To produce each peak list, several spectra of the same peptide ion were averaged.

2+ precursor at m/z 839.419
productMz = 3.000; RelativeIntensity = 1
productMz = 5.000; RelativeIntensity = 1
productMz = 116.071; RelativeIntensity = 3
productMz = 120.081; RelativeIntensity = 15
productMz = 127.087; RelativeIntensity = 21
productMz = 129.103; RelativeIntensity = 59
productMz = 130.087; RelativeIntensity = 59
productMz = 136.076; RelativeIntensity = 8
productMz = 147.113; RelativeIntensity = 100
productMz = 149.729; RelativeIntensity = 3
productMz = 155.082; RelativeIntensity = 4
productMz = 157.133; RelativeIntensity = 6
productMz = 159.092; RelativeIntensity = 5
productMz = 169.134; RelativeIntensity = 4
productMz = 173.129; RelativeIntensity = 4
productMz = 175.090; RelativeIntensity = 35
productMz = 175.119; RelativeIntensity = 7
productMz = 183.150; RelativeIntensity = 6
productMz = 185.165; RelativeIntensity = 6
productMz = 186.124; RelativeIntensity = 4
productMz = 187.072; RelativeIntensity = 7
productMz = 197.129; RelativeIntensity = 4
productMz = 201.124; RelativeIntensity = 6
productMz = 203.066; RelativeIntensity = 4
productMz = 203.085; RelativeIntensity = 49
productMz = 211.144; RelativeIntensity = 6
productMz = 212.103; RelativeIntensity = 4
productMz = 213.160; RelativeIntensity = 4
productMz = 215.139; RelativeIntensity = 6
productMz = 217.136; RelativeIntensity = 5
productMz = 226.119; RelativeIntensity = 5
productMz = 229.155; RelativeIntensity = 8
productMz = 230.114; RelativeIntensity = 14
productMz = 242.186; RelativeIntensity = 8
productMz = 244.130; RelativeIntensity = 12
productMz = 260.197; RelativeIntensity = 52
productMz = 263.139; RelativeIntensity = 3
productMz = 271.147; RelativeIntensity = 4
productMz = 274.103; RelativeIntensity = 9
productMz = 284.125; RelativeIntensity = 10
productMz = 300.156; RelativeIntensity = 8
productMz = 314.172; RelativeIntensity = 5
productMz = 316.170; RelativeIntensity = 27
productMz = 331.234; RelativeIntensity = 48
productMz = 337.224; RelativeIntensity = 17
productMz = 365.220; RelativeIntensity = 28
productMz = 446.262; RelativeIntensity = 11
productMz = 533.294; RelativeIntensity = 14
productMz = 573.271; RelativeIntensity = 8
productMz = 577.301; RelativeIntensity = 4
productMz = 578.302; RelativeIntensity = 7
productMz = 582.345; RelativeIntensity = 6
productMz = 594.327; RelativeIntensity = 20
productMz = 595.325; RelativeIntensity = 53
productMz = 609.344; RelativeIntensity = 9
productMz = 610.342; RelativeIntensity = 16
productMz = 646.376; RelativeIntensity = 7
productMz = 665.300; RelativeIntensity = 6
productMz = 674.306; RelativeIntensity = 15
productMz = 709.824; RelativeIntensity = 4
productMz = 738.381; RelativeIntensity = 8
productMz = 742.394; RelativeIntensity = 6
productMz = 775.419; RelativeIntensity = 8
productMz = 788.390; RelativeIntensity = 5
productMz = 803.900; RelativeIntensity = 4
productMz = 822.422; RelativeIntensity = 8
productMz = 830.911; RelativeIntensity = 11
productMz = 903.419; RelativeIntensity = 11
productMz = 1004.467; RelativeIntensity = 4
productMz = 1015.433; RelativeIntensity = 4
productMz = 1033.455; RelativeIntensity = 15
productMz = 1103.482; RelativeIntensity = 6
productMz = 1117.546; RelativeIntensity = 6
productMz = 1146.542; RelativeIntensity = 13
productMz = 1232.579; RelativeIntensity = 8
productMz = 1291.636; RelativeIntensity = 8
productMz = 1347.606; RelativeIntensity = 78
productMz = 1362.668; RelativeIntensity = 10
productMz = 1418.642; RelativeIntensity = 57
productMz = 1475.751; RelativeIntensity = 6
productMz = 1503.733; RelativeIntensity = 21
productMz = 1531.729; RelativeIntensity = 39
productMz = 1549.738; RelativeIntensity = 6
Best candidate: AMLANMRDELSDALK
Reliability: 0.99
Close rivals: none found
Elemental formula: C69H120N20O24S2; Theoretical neutral mass: 1676.8226 Da; Explained intensity: 67%
Peak assignments: 129.103 (y1-H2O); 130.087 (y1-NH3); 147.113 (y1); 173.129 (int. LS-CO); 175.090 (a2); 187.072 (int. DA); 201.124 (int. LS); 203.066 (int. SD); 203.085 (b2); 242.186 (y2-H2O); 260.197 (y2); 274.103 (int. SDA); 300.156 (int. DAL); 316.170 (b3); 331.234 (y3); 446.262 (y4); 533.294 (y5); 573.271 (b10++); 646.376 (y6); 665.300 (b12-H2O++); 674.306 (b12++); 709.824 (b13++); 738.381 (y13++); 775.419 (y7); 788.390 (b7); 803.900 (y14++); 830.911 (prec-NH3++); 903.419 (b8); 1015.433 (b9-NH3); 1232.579 (b11); 1291.636 (y11); 1347.606 (b12); 1362.668 (y12); 1418.642 (b13); 1475.751 (y13); 1503.733 (a14); 1531.729 (b14)

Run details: Origin (species): Escherichia coli. Acquired with HCD fragmentation.